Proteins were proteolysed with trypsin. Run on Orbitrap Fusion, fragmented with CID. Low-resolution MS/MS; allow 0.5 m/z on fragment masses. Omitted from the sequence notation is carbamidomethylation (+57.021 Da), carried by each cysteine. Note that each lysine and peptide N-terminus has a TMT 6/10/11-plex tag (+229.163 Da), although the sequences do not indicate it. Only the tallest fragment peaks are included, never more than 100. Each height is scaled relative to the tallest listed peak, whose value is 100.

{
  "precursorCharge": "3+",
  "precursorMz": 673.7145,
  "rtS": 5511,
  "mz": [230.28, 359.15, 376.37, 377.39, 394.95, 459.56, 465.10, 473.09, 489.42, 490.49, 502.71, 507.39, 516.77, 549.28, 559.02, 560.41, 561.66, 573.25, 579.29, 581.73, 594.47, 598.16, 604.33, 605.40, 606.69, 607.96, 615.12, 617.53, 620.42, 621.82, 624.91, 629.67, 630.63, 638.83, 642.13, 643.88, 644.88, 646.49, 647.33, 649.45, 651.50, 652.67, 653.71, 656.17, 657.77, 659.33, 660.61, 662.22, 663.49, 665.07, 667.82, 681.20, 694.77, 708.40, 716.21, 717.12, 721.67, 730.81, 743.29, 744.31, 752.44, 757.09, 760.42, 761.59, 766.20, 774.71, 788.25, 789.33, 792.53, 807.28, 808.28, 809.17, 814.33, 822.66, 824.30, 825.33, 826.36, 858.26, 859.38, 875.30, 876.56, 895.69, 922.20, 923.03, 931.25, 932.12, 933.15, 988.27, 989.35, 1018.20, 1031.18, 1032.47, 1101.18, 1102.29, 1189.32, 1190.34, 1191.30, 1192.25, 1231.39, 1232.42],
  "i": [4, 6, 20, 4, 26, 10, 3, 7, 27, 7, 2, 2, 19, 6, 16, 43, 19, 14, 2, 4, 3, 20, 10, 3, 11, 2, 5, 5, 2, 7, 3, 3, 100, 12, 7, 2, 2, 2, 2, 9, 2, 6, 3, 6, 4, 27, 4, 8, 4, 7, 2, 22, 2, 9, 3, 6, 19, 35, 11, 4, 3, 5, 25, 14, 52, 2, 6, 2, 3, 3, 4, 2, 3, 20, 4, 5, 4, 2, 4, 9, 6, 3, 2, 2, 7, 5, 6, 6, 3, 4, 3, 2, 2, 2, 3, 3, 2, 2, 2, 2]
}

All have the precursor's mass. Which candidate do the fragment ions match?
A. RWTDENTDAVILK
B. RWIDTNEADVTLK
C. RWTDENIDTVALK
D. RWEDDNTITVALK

Choice C, RWTDENIDTVALK. A count of matched b and y ions gives 12 for A, 9 for B, 19 for C and 11 for D.

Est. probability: 99%
Assignments:
376.37: y1
377.39: y1 M+1
394.95: b4²⁺
459.56: b5²⁺
489.42: y2
490.49: y2 M+1
560.41: y3
573.25: b7²⁺
630.63: b8²⁺
659.33: y4
681.20: b9²⁺
730.81: b10²⁺
760.42: y5
761.59: y5 M+1
766.20: b11²⁺
788.25: b4
789.33: b4 M+1
822.66: b12²⁺
875.30: y6